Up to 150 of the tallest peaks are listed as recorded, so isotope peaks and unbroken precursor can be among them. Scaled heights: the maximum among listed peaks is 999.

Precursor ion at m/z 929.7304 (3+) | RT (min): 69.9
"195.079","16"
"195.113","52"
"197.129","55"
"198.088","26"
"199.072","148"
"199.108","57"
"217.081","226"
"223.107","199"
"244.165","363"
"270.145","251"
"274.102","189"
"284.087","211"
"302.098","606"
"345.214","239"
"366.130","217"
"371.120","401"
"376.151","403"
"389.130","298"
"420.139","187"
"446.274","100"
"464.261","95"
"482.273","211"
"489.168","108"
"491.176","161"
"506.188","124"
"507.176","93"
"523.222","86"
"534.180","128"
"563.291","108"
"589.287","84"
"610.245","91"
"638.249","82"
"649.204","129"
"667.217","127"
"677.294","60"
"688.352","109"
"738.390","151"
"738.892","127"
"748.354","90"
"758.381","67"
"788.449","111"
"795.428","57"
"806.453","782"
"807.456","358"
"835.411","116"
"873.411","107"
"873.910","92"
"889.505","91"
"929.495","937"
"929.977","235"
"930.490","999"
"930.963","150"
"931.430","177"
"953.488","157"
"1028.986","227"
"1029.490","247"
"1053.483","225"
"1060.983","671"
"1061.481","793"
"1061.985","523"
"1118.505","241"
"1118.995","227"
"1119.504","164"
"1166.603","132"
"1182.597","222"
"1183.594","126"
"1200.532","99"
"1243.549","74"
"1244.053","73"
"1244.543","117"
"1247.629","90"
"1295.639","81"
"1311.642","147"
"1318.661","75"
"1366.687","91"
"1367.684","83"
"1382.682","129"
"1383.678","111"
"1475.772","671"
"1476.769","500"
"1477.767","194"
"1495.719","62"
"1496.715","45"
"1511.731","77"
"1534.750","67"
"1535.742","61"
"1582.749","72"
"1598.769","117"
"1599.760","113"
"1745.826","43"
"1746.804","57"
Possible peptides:
1. DGESYDPYDFSEAETQM[Oxidation]PQVHTPK (near certain, 99%)
Modified residues: oxidation on M17 | Error: +1.4 ppm | Intensity explained: 56% | Bond coverage: 15 of 23 | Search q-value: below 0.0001 | Protein: DNA replication licensing factor MCM3 (Mcm3, P25206) | Protein's organism: Mus musculus | Residues whose order the peaks leave open: D1-E3, P7-D9, T15-Q16, P18-V20, P23-K24
Peak identities: 199.072 -> internal-ES-H2O, 199.108 -> internal-TP, 217.081 -> internal-ES, 244.165 -> y2+, 274.102 -> a3+, 284.087 -> b3-H2O+, 302.098 -> b3+, 345.214 -> y3+, 366.130 -> internal-SYD, 371.120 -> b4-H2O+, 376.151 -> internal-YDP, 389.130 -> b4+, 464.261 -> y4-H2O+, 482.273 -> y4+, 491.176 -> internal-DPYD, 523.222 -> internal-PYDF, 534.180 -> b5-H2O+, 563.291 -> internal-PQVHT, 649.204 -> b6-H2O+, 667.217 -> b6+, 788.449 -> y7-H2O+, 806.453 -> y7+, 807.456 -> y7+ M+1, 873.411 -> y15++, 873.910 -> y15++ M+1, 953.488 -> y8+, 1028.986 -> y18-CH4SO++, 1029.490 -> y18-CH4SO++ M+1, 1060.983 -> y18++, 1061.481 -> y18++ M+1, 1061.985 -> y18++ M+2, 1118.505 -> y19++, 1182.597 -> y10+, 1183.594 -> y10+ M+1, 1243.549 -> y21++, 1244.053 -> y21++ M+1, 1311.642 -> y11+, 1382.682 -> y12+, 1383.678 -> y12+ M+1, 1511.731 -> y13+, 1534.750 -> y14-CH4SO+, 1535.742 -> y14-CH4SO+ M+1, 1598.769 -> y14+, 1599.760 -> y14+ M+1, 1745.826 -> y15+

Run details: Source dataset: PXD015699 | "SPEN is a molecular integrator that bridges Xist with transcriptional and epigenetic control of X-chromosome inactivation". Biological source: Mus musculus. Sample conditions: material: nuclear extract; extract: GFP-trap immunoprecipitate. Proteins were cut into peptides with trypsin. These are HCD spectra acquired on Q Exactive HF-X.